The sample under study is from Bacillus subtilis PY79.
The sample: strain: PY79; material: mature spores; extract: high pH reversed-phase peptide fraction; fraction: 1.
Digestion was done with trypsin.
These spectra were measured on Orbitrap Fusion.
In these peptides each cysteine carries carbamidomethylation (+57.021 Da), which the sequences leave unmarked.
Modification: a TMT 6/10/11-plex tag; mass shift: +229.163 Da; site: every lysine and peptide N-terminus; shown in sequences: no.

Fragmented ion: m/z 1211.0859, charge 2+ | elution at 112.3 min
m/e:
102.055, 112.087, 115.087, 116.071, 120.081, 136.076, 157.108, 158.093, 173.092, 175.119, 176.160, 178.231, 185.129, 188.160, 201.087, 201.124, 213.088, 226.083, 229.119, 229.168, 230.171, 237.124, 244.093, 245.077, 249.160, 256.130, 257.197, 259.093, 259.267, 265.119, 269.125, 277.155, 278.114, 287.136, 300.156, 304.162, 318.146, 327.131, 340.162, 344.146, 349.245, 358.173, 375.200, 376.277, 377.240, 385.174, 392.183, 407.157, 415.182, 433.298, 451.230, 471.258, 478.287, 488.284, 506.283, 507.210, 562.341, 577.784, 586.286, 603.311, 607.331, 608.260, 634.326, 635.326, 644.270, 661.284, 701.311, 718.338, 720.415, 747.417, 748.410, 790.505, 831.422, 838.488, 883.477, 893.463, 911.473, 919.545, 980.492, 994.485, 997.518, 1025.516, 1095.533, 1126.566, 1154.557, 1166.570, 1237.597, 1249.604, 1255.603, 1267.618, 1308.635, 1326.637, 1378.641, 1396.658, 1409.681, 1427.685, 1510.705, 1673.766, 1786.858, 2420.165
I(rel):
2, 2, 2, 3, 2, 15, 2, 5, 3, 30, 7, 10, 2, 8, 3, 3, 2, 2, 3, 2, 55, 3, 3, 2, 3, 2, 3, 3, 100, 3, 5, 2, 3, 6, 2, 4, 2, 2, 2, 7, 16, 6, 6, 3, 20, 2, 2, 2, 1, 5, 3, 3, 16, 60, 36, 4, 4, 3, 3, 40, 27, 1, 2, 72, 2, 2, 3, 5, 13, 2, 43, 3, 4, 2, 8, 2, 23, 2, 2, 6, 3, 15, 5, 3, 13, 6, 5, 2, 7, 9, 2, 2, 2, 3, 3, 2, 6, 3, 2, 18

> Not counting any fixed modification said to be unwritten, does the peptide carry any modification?
The answer is no.

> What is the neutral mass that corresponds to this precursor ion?
The calculation (m/z − 1.00728) × 2 returns 2420.157 Da.

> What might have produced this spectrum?
FEELYNETATYIDDLAER
Assignment confidence: 99%

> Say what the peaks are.
175.119: y1, 304.162: y2, 375.200: y3, 488.284: y4, 603.311: y5, 718.338: y6, 831.422: y7, 994.485: y8, 1095.533: y9, 1166.570: y10, 1267.618: y11, 1396.658: y12, 1510.705: y13, 1673.766: y14, 1786.858: y15, 377.240: b1, 506.283: b2, 635.326: b3, 748.410: b4, 911.473: b5, 1025.516: b6, 1154.557: b7, 1255.603: b8, 1326.637: b9, 1427.685: b10, 157.108: y1-H2O, 158.093: y1-NH3, 287.136: y2-NH3, 358.173: y3-NH3, 471.258: y4-NH3, 586.286: y5-NH3, 701.311: y6-NH3, 1249.604: y11-H2O, 1378.641: y12-H2O, 893.463: b5-H2O, 1237.597: b8-H2O, 1308.635: b9-H2O, 1409.681: b10-H2O, 349.245: a1, 478.287: a2, 607.331: a3, 720.415: a4, 883.477: a5, 997.518: a6, 1126.566: a7, 173.092: internal TA, 185.129: internal LA, 201.087: internal AE, 201.124: internal ID-CO, 226.083: internal NE-H2O, 229.119: internal ID, 237.124: internal TY-CO, 244.093: internal NE, 249.160: internal LY-CO, 259.093: internal EE, 265.119: internal TY, 277.155: internal LY, 278.114: internal YN, 300.156: internal DLA, 344.146: internal IDD, 392.183: internal YID, 407.157: internal YNE, 415.182: internal DDLA, 507.210: internal YIDD, 102.055: imm. E, 112.087: imm. R-NH3, 120.081: imm. F, 136.076: imm. Y, 230.171: cleaved tag

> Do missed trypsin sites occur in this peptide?
No missed cleavages.

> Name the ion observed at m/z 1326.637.
m/z 1326.637 is due to b9, that is, the first 9 residues (FEELYNETA), charge 1+.

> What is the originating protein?
General stress protein 20U (dps, P80879), residues 42 to 59.

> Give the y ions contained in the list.
y1, y2, y3, y4, y5, y6, y7, y8, y9, y10, y11, y12, y13, y14 and y15.